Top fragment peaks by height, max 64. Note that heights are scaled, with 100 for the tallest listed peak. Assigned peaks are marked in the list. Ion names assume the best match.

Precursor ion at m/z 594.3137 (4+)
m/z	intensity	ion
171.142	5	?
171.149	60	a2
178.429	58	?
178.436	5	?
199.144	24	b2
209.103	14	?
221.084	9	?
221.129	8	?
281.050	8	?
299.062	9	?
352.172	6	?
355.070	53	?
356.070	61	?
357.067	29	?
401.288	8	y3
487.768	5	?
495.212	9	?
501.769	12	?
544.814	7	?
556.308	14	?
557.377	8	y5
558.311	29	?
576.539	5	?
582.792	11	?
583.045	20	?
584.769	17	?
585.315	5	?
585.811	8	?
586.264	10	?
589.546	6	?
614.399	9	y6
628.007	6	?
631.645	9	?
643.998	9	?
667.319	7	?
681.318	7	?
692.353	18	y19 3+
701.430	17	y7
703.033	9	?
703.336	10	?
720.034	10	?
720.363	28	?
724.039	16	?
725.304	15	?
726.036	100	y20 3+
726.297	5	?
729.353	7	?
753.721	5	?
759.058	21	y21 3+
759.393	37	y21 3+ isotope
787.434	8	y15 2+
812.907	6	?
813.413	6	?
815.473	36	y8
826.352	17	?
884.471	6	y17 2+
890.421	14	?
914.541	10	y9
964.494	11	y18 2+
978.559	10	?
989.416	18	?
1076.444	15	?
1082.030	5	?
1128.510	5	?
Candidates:
1. VVTFC(cam)GHTSKTNQVNSGGVLLR, 99%
Mods: carbamidomethylation on C5
Elemental formula: C101H168N32O32S
Theoretical neutral mass: 2373.2223 Da
Error: +1.4 ppm
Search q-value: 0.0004
Species: Homo sapiens
Precursor neutral mass: 2373.226 Da
Residues whose order the peaks leave open: G6-H7, T8-Q13, G18-V19, L20-R22
Likely also present: LSYTC(cam)EGGFR, 2+, precursor 595.27. Ions: y6 725.304, y7 826.352, y8 989.416, y9 1076.444

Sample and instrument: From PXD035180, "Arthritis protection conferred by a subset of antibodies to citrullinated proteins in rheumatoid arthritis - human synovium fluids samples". Organism of origin: Homo sapiens. Recorded for this sample: material: synovial fluid, immunoprecipitated; clinical group: rheumatoid arthritis. The proteins underwent trypsin digestion. Setup: Orbitrap Fusion Lumos, HCD.